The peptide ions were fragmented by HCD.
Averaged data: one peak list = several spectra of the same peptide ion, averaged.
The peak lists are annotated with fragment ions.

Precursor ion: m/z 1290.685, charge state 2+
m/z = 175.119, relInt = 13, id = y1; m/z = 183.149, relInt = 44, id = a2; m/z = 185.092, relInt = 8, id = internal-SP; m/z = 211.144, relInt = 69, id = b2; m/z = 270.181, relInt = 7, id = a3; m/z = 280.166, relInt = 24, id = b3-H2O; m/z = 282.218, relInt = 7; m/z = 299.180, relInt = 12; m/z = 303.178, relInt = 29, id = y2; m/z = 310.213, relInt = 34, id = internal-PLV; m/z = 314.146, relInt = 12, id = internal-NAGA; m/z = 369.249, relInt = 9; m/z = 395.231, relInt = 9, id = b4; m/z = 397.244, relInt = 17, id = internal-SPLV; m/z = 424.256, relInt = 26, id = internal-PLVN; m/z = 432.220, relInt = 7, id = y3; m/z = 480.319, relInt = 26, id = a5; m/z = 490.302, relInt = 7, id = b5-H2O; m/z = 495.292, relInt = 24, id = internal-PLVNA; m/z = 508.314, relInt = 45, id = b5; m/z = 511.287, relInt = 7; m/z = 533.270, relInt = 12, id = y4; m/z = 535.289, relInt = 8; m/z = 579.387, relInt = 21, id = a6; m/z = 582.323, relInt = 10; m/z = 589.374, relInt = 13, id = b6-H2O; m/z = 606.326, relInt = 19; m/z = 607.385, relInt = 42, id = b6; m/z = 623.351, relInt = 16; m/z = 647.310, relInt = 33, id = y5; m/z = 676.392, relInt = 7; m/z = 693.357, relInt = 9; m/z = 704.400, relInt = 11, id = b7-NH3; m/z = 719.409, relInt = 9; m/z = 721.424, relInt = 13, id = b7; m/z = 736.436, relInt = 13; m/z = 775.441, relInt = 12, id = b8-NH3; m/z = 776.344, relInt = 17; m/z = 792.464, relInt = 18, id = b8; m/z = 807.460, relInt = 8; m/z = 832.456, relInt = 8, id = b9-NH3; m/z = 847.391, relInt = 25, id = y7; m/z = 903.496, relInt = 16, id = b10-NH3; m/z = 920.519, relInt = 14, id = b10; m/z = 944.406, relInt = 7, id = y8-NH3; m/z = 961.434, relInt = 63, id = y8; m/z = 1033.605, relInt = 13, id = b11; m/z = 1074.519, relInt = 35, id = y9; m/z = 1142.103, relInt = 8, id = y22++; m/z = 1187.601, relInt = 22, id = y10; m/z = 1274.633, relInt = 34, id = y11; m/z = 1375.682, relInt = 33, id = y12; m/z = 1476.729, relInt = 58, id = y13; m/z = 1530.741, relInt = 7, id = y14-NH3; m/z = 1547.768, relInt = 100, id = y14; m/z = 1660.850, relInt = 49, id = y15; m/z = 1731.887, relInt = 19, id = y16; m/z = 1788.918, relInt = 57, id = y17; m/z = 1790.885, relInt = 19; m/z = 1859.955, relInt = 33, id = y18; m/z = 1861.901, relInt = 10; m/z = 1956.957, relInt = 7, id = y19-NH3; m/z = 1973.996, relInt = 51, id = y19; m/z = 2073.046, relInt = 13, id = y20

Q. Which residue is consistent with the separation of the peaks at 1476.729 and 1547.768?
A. With a residue mass of 71.037, alanine (A) matches the gap of 71.039.

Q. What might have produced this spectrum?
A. PLSPLVNAGAIATTSLINAENTEQR
Chance of being right: 98%

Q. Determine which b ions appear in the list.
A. b2, b4, b5, b6, b7, b8, b10 and b11.

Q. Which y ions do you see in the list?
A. y1, y2, y3, y4, y5, y7, y8, y9, y10, y11, y12, y13, y14, y15, y16, y17, y18, y19, y20 and y22.

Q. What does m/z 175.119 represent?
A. The signal at m/z 175.119 corresponds to y1, namely the last residue (R), charge 1+.

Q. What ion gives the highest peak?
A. What appears at m/z 1547.768 is y14, namely the last 14 residues (ATTSLINAENTEQR), charge 1+.